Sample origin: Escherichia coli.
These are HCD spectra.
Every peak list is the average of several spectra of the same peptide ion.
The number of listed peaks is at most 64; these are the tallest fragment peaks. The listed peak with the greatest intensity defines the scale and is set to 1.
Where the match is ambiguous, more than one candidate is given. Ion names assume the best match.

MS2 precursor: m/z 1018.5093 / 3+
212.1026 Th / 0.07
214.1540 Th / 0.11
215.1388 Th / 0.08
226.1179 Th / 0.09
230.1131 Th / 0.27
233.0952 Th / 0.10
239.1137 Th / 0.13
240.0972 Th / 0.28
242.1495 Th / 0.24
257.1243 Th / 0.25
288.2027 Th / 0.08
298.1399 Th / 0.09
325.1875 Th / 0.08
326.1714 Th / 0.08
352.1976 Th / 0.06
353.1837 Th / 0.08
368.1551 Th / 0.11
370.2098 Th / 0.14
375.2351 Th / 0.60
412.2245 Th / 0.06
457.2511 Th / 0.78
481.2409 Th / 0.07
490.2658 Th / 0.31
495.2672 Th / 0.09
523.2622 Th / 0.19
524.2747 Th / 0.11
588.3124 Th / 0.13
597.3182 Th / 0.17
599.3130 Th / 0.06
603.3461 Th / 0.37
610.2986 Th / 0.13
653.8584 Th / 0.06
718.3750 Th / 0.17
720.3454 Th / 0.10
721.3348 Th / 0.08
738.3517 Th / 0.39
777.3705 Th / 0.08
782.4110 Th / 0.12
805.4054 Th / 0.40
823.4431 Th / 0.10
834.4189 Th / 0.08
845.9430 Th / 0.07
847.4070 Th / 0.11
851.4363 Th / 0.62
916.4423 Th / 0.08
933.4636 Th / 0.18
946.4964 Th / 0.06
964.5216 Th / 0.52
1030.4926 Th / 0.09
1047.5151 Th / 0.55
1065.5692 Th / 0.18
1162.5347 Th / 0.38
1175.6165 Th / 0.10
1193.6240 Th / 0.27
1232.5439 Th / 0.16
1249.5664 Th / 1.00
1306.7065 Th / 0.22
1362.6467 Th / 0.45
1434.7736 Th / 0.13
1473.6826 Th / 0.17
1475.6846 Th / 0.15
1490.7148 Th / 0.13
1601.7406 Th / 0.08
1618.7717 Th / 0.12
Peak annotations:
m/z 288.20: y2
m/z 375.24: y3
m/z 490.27: y4
m/z 603.35: y5
m/z 718.38: y6
m/z 805.41: y7
m/z 933.46: y8
m/z 1047.52: y9
m/z 1162.53: y10
m/z 1249.57: y11
m/z 1362.65: y12
m/z 1490.71: y13
m/z 523.26: b5
m/z 610.30: b6
m/z 738.35: b7
m/z 851.44: b8
m/z 964.52: b9
m/z 1065.57: b10
m/z 1193.62: b11
m/z 597.32: b11++
m/z 1306.71: b12
m/z 653.86: b12++
m/z 1434.77: b13
m/z 782.41: b14++
m/z 946.50: b17++
m/z 916.44: y8-NH3
m/z 1232.54: y11-NH3
m/z 1473.68: y13-NH3
m/z 1601.74: y14-H2O
m/z 298.14: b3-NH3
m/z 720.35: b7-H2O
m/z 834.42: b8-NH3
m/z 1175.62: b11-H2O
m/z 588.31: b11-H2O++
m/z 495.27: a5
m/z 823.44: a8
m/z 212.10: int TQ-H2O
m/z 214.15: int QL-CO
m/z 215.14: int LT
m/z 230.11: int TQ
m/z 242.15: int QL
m/z 370.21: int QLQ
m/z 524.27: b5 iso1
Sequences that fit:
1. ISNAHSQLLTQLQQ(+0.98)QLSDNQSDIDSLR - low
2. ISNAHSQLLTQLQ(+0.98)QQLSDNQSDIDSLR - low
The site of the modification is ambiguous.
Organism: Escherichia coli